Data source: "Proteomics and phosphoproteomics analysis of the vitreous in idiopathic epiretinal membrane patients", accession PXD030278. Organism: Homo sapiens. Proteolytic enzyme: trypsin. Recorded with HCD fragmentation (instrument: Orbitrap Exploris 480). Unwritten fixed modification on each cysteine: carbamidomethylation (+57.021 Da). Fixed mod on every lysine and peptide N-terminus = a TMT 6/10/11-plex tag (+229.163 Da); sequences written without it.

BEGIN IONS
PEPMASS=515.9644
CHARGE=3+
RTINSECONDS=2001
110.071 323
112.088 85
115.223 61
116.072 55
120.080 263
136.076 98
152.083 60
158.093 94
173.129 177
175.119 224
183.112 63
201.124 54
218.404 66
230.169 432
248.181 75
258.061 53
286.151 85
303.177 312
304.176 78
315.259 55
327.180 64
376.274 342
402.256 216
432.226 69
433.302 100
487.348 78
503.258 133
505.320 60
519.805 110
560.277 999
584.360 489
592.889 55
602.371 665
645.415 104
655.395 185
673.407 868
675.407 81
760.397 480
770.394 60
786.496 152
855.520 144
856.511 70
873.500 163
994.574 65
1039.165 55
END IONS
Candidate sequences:
1. TALSALSLGAEQR (confidence 99%)
Molecular formula: C63[13C]4H117N18[15N]O22; Share of listed intensity explained: 72%; Cleavages seen: 9 of 12; Residues whose order the peaks leave open: T1-A2, L3-S4, S7-L8
Peak identities:
  112.088 imm. R-NH3
  158.093 y1-NH3+
  173.129 internal LS-CO
  175.119 y1+
  183.112 internal LS-H2O
  201.124 internal LS
  230.169 cleaved tag
  286.151 y2-NH3+
  303.177 y2+
  402.256 b2+
  432.226 y3+
  487.348 a3+
  503.258 y4+
  560.277 y5+
  584.360 b4-H2O+
  602.371 b4+
  645.415 a5+
  655.395 b5-H2O+
  673.407 b5+
  760.397 y7+
  786.496 b6+
  855.520 b7-H2O+